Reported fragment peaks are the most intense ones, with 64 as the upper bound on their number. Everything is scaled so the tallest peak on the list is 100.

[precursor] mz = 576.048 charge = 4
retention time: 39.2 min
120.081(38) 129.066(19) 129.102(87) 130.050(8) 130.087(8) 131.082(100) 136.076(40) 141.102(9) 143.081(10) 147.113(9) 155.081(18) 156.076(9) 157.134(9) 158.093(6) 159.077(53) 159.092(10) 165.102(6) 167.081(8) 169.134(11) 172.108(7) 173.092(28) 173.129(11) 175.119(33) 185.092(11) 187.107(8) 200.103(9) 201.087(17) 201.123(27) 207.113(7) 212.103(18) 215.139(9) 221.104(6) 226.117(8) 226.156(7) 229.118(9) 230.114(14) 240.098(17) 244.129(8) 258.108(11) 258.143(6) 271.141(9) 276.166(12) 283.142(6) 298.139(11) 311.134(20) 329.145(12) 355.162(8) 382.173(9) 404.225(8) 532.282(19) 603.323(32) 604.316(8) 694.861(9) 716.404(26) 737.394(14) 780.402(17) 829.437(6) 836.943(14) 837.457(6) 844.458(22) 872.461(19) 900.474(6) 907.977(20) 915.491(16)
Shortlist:
* SAAEQAALMDRNKAQLAQQTR 99%
Bond coverage: 14 of 20
Measured neutral mass: 2300.163 Da
Ion assignments: {"175.119": "y1", "276.166": "y2", "404.225": "y3", "532.282": "y4", "603.323": "y5", "716.404": "y6", "844.458": "y7", "915.491": "y8", "780.402": "y13++", "836.943": "y14++", "872.461": "y15++", "907.977": "y16++", "159.077": "b2", "230.114": "b3", "158.093": "y1-NH3", "212.103": "b3-H2O", "131.082": "a2", "143.081": "internal AA", "172.108": "internal QA-CO", "173.092": "internal AE-CO", "200.103": "internal QA", "201.087": "internal AE", "240.098": "internal EQ-H2O", "258.108": "internal EQ", "271.141": "internal QAA", "311.134": "internal AEQ-H2O", "329.145": "internal AEQ"}

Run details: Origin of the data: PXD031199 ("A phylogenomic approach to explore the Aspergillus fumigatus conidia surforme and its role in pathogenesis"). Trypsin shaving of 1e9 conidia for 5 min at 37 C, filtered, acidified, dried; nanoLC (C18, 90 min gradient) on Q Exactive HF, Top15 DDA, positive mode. Conditions of this sample: material: conidial surface peptides (trypsin shaving); medium: potato dextrose agar. Digestion was done with trypsin. Acquisition was done on Q Exactive HF.